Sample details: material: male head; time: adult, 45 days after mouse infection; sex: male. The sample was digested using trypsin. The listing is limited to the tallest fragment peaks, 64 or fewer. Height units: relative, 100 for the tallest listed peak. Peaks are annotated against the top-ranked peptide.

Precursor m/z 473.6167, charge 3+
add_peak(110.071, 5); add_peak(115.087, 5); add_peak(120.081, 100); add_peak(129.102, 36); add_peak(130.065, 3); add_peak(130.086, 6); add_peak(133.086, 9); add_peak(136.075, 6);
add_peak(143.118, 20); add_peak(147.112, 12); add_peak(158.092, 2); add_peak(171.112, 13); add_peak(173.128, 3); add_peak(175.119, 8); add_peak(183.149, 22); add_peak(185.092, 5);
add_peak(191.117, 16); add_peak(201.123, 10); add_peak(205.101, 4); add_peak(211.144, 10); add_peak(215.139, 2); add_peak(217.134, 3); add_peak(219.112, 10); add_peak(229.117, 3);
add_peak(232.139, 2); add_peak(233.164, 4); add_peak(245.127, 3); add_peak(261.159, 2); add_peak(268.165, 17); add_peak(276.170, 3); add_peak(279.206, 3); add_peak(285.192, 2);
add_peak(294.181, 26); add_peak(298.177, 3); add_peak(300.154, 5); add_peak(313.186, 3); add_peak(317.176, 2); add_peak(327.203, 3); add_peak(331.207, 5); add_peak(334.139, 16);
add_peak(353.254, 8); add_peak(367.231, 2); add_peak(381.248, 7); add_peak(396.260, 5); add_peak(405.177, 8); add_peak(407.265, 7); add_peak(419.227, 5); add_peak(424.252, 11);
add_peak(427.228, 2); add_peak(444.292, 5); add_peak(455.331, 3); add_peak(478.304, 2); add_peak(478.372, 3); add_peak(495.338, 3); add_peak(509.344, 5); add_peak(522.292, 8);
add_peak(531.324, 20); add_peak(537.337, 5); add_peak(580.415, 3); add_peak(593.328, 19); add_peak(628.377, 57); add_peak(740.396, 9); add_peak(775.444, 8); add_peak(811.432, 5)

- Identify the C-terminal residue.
  K (lysine).

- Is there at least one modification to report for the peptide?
  No, there is none to report.

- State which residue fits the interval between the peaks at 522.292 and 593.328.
  Between the peaks lies a gap of 71.036, matching alanine (A), for which the residue mass is 71.037.

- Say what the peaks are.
  * 120.081 = Imm-F
* 129.102 = y1-H2O
* 130.086 = y1-NH3
* 147.112 = y1
* 211.144 = b2-NH3
* 268.165 = int(PIG)
* 276.170 = y2-H2O
* 294.181 = y2
* 300.154 = int(ADI)
* 334.139 = int(FAD)
* 381.248 = int(PIGI)
* 396.260 = int(KPIG)
* 405.177 = int(AFAD)
* 407.265 = y3
* 478.304 = b5-NH3
* 522.292 = y4
* 593.328 = y5
* 740.396 = y6
* 811.432 = y7

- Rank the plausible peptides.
  VKPIGIAFADIFK, 99%

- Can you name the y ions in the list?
  y1, y2, y3, y4, y5, y6 and y7.

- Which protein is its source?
  Fatty acid desaturase, putative (A0A3Q0KLZ3), residues 406 to 418.

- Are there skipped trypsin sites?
  None.